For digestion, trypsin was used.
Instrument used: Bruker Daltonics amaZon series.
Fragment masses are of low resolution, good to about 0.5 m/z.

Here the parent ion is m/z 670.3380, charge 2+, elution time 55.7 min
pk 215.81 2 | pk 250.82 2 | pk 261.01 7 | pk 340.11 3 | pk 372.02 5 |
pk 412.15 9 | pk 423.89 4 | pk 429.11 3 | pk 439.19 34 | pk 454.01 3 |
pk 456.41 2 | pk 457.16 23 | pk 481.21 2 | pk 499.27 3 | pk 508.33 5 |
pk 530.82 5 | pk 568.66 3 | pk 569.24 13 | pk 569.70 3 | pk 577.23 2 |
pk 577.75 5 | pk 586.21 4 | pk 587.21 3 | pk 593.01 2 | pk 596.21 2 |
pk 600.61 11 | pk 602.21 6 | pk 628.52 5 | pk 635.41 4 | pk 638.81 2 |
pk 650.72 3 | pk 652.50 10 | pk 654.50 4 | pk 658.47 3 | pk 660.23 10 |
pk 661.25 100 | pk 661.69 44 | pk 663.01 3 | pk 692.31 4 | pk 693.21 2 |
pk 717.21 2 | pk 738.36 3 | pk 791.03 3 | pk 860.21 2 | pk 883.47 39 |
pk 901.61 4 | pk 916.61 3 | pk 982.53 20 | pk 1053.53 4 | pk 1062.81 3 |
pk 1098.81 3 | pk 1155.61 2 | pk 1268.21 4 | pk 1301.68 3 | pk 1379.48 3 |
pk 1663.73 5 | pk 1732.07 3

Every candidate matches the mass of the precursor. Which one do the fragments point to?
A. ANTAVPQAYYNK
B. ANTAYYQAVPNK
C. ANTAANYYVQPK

Which one? A, ANTAVPQAYYNK.

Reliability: 99%
Annotation:
* 261.01 = y2
* 340.11 = b4-H2O
* 429.11 = a5
* 439.19 = b5-H2O
* 457.16 = b5
* 569.24 = y4-H2O
* 577.75 = y10²⁺
* 658.47 = y5
* 661.25 = precursor-H2O²⁺
* 883.47 = y7
* 916.61 = b9
* 982.53 = y8
* 1053.53 = y9